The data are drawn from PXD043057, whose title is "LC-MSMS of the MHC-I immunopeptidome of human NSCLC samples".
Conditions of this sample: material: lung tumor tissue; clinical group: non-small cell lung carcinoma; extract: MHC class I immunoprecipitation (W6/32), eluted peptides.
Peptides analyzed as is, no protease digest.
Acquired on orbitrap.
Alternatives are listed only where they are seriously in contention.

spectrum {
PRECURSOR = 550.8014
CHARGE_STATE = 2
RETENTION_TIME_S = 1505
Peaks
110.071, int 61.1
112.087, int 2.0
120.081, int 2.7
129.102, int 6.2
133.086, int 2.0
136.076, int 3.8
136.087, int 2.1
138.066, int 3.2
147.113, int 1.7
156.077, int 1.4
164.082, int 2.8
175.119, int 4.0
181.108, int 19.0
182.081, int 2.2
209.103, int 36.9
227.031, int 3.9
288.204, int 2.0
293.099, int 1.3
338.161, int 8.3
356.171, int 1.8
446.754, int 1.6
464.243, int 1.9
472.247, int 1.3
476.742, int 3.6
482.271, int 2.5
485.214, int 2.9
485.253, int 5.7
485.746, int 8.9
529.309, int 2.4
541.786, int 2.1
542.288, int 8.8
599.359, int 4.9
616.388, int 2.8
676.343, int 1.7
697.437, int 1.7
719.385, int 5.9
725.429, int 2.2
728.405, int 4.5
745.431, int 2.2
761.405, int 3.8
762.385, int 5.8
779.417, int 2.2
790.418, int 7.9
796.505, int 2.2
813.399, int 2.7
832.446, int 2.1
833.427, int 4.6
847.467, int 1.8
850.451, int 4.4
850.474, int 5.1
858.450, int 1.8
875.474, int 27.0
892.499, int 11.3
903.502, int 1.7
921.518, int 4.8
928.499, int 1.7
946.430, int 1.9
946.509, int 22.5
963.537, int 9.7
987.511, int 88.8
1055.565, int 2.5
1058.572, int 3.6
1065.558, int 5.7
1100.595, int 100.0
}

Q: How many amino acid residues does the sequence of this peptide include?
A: Peptide length = 9 residues.

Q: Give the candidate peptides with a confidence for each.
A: HAFETARRL [firm, 99%]

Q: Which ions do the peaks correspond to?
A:
1100.595  p
110.071  Imm-H
209.103  b_2
875.474  y_7-NH3
946.509  y_8-NH3
181.108  a_2
892.499  y_7
963.537  y_8
542.288  p-NH3^2
338.161  b_3-H2O
485.253  b_8^2
599.359  y_5-NH3
728.405  y_6-NH3
476.742  b_8-NH3^2
485.214  b_4
616.388  y_5
813.399  b_7
120.081  Imm-F
482.271  y_8^2
745.431  y_6
112.087  Imm-R-NH3
288.204  y_2
356.171  b_3
446.754  y_7^2

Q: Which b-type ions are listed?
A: b2, b3, b4, b7 and b8.

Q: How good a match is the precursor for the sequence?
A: The expected m/z is 550.8016, making the error -0.4 ppm.